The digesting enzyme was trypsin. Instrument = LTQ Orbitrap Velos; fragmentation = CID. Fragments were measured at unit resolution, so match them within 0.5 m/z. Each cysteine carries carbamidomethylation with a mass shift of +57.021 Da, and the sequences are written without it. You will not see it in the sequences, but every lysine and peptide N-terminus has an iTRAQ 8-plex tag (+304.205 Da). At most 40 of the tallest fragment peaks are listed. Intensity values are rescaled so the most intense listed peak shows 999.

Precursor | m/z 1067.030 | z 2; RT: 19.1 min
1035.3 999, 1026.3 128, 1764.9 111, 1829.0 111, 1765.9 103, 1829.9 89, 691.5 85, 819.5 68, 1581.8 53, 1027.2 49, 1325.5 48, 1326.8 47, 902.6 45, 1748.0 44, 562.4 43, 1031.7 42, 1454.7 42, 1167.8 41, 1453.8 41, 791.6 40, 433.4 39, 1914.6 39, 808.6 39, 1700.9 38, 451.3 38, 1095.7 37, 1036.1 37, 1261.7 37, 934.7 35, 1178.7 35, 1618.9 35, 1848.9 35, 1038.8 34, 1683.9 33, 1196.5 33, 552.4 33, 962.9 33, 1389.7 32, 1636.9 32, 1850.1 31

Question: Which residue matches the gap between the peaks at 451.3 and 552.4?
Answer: Measured gap 101.1 versus residue mass 101.0: a match to threonine (T).

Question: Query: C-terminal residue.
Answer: K, that is, lysine.

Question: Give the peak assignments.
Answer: 451.3 y1 +K, 552.4 y2 +T, 808.6 y4 +QQ, 1038.8 y6 +TE, 1167.8 y7 +E, 1700.9 y11, 562.4 b2 +QE, 691.5 b3 +E, 819.5 b4 +Q, 1095.7 b6 +M[Oxidation]E, 1196.5 b7 +T, 1325.5 b8 +E, 1453.8 b9 +Q, 1581.8 b10 +Q, 1683.9 y11-17, 1178.7 b7-18, 1454.7 b9 13C

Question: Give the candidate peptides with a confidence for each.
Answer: {"QEEQM[Oxidation]ETEQQTK": "99%"}

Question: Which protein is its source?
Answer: PC4 and SFRS1-interacting protein (Psip1, Q812D1, Rattus norvegicus), residues 316 to 327.

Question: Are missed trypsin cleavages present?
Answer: Count: 0.